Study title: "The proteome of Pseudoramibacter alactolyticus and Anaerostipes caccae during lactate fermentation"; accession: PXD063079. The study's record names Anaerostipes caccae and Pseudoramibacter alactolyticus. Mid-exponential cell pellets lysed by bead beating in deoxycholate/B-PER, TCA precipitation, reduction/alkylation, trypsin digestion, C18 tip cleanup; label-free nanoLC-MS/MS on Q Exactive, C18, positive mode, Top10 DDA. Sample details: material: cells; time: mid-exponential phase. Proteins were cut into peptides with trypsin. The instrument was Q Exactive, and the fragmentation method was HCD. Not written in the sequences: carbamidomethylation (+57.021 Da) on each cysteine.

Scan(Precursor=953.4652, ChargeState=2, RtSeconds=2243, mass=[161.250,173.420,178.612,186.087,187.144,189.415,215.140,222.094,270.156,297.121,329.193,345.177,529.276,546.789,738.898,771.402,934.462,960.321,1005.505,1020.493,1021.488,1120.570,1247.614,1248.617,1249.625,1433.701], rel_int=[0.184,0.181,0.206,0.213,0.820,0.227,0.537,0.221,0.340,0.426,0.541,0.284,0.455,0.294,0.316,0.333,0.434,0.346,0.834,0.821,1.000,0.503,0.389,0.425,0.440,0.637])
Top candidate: unassigned
Precursor neutral mass: 1904.916 Da